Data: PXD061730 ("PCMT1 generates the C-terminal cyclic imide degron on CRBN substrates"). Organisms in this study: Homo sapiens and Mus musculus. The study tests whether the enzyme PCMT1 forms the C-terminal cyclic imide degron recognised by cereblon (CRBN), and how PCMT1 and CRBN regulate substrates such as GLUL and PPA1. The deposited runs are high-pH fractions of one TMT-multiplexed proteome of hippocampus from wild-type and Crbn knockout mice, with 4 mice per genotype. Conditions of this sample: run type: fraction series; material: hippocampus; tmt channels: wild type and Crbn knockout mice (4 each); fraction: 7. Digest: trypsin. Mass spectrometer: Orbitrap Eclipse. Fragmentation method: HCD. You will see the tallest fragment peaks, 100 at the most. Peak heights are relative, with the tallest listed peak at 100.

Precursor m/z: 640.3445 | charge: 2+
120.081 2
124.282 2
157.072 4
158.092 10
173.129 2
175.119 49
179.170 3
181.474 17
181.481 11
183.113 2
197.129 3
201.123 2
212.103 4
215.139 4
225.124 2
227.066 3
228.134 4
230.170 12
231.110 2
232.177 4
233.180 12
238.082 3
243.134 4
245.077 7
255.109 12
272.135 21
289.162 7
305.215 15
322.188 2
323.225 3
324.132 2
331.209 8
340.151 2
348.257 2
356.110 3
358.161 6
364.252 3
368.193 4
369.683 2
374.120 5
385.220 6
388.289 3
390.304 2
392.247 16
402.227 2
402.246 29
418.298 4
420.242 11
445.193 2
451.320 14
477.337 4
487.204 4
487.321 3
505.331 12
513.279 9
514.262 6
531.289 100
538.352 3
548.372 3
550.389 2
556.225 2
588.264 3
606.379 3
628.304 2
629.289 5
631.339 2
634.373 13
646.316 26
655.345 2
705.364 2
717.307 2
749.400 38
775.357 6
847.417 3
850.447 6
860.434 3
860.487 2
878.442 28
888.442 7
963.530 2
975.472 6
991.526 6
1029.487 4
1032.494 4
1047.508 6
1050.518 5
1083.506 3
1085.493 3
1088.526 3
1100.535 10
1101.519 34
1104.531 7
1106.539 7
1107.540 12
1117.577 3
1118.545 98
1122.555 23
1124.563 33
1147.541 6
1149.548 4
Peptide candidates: {"[+304.2071]-SIEDELNR": 0.85, "[+304.2071]-SLEDEINR": 0.15}
I/L variants: identical fragment masses.
PTMs: a TMTpro tag on the N-terminus
Chemical formula: C47[13C]7H91N13[15N]2O20
Calculated monoisotopic mass: 1278.6740 Da
Precursor error: +0.3 ppm
Cleavages seen: 7 of 7
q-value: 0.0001
Measured neutral mass: 1278.674 Da
Stretches of unproven order: none
Marked peaks, assuming the first: 531.289 = y4, 175.119 = y1, 749.400 = b4, 402.246 = y3, 878.442 = b5, 646.316 = y5, 272.135 = y2-NH3, 392.247 = b1, 305.215 = tag ion, 634.373 = b3, 505.331 = b2, 158.092 = y1-NH3, 513.279 = y4-H2O, 289.162 = y2, 888.442 = y7, 245.077 = internal ED, 385.220 = y3-NH3, 358.161 = internal IED, 514.262 = y4-NH3, 850.447 = a5, 775.357 = y6, 991.526 = b6, 629.289 = y5-NH3, 374.120 = internal EDE, 243.134 = internal IE, 487.204 = internal IEDE, 215.139 = internal IE-CO, 477.337 = a2, 228.134 = internal LN, 227.066 = internal ED-H2O, 487.321 = b2-H2O, 606.379 = a3, 860.434 = b5-H2O, 356.110 = internal EDE-H2O, 364.252 = a1, 225.124 = internal IE-H2O, 963.530 = a6, 631.339 = prec-H2O++, 628.304 = y5-H2O, 340.151 = internal IED-H2O